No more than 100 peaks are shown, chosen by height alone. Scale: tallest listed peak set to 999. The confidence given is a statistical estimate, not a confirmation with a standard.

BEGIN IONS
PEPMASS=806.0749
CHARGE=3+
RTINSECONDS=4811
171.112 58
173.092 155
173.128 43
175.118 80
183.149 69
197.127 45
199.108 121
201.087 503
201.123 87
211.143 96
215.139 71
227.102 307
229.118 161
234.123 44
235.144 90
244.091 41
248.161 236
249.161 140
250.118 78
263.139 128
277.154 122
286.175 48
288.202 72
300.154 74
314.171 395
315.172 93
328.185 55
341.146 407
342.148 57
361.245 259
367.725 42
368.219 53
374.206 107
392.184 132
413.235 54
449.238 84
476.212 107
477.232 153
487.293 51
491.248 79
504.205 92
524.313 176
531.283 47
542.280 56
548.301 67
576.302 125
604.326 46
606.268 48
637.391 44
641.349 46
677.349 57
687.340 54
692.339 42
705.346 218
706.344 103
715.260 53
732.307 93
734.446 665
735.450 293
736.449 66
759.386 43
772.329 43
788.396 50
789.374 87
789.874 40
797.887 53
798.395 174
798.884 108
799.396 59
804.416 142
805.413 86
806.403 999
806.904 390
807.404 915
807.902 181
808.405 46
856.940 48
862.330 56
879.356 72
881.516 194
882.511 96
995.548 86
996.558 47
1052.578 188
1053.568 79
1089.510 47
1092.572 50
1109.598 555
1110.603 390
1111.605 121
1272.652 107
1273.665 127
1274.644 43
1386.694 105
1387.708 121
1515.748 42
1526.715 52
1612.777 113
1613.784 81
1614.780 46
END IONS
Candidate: AELYVEVPENYGGNFPLYLTK
How sure: 0.99
Modified residues: none
Formula: C114H166N24O34
Calculated mass: 2415.1998 Da
Backbone bonds with an ion: 18 of 20
From protein: Cadherin-16 (CDH16, Q5E9G7)
Residues: 23-43
Measured neutral mass: 2415.203 Da
Peptide ends: one end was not made by the enzyme
Order taken from the database: A1-E2, T20-K21
Assigned peaks:
ion	m/z
a2	173.092
internal PL-CO	183.149
internal VP	197.127
internal PE-CO	199.108
b2	201.087
internal VE-CO	201.123
internal PL	211.143
internal LT	215.139
internal PE	227.102
internal VE	229.118
internal YV-CO	235.144
internal EN	244.091
y2	248.161
internal LY-CO	249.161
internal YV	263.139
internal LY	277.154
a3	286.175
b3	314.171
b3 M+1	315.172
internal VEV	328.185
internal PEN	341.146
internal PEN M+1	342.148
y3	361.245
y6(2+)	367.725
internal PLY	374.206
internal YVE	392.184
a4	449.238
b4	477.232
internal PLYL	487.293
internal YVEV	491.248
internal PENY	504.205
y4	524.313
b5	576.302
y5	637.391
a6	677.349
b6-H2O	687.340
b6	705.346
b6 M+1	706.344
y6	734.446
y6 M+1	735.450
y6 M+2	736.449
y14-H2O(2+)	797.887
y14-NH3(2+)	798.395
b7	804.416
b7 M+1	805.413
y7	881.516
y8	995.548
y8 M+1	996.558
y9	1052.578
y10-NH3	1092.572
y10	1109.598
y10 M+1	1110.603
y10 M+2	1111.605
y11	1272.652
y11 M+1	1273.665
y12	1386.694
y12 M+1	1387.708
y13	1515.748
y14	1612.777
y14 M+1	1613.784
y14 M+2	1614.780

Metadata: Source organism: Bos taurus. Conditions of this sample: strain: German Holstein; material: kidney cortex and medulla; medium: total mixed ration, 15% crude protein. The protease used was trypsin. Recorded on Q Exactive HF.